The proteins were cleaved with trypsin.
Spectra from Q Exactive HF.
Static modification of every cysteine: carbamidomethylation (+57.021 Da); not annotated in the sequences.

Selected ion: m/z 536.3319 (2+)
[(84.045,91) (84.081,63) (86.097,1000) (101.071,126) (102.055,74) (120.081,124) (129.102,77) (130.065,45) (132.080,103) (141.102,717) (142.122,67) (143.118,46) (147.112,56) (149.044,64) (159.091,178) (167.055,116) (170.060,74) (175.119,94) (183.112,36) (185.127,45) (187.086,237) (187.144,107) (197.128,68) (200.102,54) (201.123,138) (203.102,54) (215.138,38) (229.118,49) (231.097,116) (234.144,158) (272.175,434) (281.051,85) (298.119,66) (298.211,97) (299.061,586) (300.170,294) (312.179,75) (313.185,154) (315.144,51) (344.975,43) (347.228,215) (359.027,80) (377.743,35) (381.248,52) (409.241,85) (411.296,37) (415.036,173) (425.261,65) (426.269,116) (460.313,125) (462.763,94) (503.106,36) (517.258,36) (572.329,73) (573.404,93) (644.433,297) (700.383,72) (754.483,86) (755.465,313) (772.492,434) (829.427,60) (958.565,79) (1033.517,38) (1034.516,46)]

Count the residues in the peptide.
The peptide is 9 residues long.

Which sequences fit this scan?
LWQALILSK 0.99

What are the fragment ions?
86.097 imm L/I | 772.492 y7 | 272.175 a2 | 755.465 y7-17 | 644.433 y6 | 300.170 b2 | 347.228 y3 | 159.091 imm W | 234.144 y2 | 313.185 internal QAL | 201.123 internal LS | 101.071 imm Q | 460.313 y4 | 426.269 internal QALI | 298.211 internal ALI | 84.045 imm Q-17 | 754.483 y7-18 | 958.565 y8 | 129.102 y1-18 | 84.081 imm K-17 | 147.112 y1 | 200.102 internal QA | 315.144 internal WQ | 185.127 internal AL | 411.296 internal ALIL | 183.112 internal LS-18 | 377.743 y7-18^2
Apparently also in the isolation window: LTEVEGFEQFLHR, 3+, precursor 535.61. Ions: 175.119 y1 | 215.138 b2 | 312.179 y2 | 425.261 y3 | 572.329 y4 | 700.383 y5 | 829.427 y6 | 1033.517 y8